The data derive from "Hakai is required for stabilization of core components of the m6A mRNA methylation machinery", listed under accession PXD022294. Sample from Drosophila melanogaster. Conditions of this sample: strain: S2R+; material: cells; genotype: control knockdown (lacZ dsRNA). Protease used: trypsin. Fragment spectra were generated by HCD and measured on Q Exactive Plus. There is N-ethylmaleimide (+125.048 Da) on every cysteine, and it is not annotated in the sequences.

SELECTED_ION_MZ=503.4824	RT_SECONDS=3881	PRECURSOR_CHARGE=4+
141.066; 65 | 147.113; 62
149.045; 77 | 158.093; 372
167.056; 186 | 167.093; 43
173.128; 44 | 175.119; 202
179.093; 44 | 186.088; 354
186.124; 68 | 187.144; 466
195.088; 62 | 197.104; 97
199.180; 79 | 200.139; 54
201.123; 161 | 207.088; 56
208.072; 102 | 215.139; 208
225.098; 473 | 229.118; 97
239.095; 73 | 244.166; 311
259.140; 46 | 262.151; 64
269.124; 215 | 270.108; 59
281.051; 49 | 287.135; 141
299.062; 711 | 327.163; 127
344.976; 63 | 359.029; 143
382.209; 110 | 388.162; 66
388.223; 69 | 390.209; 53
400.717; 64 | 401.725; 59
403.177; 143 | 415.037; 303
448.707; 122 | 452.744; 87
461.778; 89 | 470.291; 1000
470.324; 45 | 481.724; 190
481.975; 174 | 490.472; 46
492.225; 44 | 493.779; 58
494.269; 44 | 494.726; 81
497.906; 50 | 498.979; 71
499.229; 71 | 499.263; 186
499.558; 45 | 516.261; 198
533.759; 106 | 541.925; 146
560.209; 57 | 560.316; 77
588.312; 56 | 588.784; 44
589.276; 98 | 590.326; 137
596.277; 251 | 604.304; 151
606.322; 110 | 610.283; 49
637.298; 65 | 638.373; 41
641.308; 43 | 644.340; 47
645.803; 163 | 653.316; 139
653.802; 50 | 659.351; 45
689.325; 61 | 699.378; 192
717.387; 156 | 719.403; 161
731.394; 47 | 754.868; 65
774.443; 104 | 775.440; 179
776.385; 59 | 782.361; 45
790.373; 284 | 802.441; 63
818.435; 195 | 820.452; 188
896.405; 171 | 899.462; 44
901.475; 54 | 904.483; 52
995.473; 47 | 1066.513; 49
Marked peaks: 175.119 y1 +R, 403.177 y2 +C, 516.261 y3 +I, 653.316 y4 +H, 327.163 y4++, 782.361 y5 +E, 896.405 y6 +N, 448.707 y6++, 995.473 y7 +V, 1066.513 y8 +A, 533.759 y8++, 754.868 y12++, 541.925 y13+++ +D, 596.277 y14+++ +Y, 481.724 y15++++ +H, 225.098 b2 +SH, 388.162 b3 +Y, 560.209 b5 +DG, 499.229 b13+++, 158.093 y1-NH3, 588.784 y9-H2O++, 589.276 y9-NH3++, 653.802 y10-NH3++, 207.088 b2-H2O, 197.104 a2, 498.979 precursor-H2O++++, 481.975 y15++++ isotope
ID: SHYDGKEQAVNEHICR, 99%
Modified residues: only the fixed ones
Chemical formula: C84H127N27O29S
Monoisotopic mass: 2009.9014 Da
Intensity explained: 28%
Bond coverage: 13 of 15
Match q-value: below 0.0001
Taxon: Drosophila melanogaster